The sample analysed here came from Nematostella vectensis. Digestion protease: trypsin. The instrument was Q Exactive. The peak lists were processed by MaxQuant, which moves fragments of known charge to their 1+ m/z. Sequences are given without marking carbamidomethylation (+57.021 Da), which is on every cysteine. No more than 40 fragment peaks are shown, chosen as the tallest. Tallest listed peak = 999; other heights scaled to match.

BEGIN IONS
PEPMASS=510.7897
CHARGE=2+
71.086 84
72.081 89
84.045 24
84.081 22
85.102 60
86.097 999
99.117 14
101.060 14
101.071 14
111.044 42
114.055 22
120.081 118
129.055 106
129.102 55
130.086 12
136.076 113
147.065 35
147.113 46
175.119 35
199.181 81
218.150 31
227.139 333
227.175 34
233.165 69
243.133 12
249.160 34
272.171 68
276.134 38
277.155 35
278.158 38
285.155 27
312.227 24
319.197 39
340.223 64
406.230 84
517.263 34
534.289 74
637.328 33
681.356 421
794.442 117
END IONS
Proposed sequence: [+42.0106]-ALLFQSTAK
Est. probability: 99%
Modified residues: acetylation on the N-terminus
Elemental formula: C47H77N11O14
Monoisotopic mass: 1019.5651 Da
Precursor error: -0.3 ppm
Intensity explained: 75%
Cleavages seen: 8 of 8
Source protein: COMM domain-containing protein (NEMVEDRAFT_v1g235966, A7SUC8)
Location: 2-10
Species: Nematostella vectensis
Neutral mass: 1019.565 Da
Residues whose order the peaks leave open: none
Ion assignments: 84.05 (imm(Q-NH3)) | 84.08 (imm(K-NH3)) | 86.10 (imm(L/I)) | 101.07 (imm(Q)) | 114.06 (b1) | 120.08 (imm(F)) | 129.10 (y1-H2O) | 130.09 (y1-NH3) | 147.11 (y1) | 199.18 (int LL-CO) | 218.15 (y2) | 227.14 (b2) | 227.18 (int LL) | 276.13 (int FQ) | 312.23 (a3) | 319.20 (y3) | 340.22 (b3) | 406.23 (y4) | 517.26 (y5-NH3) | 534.29 (y5) | 681.36 (y6) | 794.44 (y7)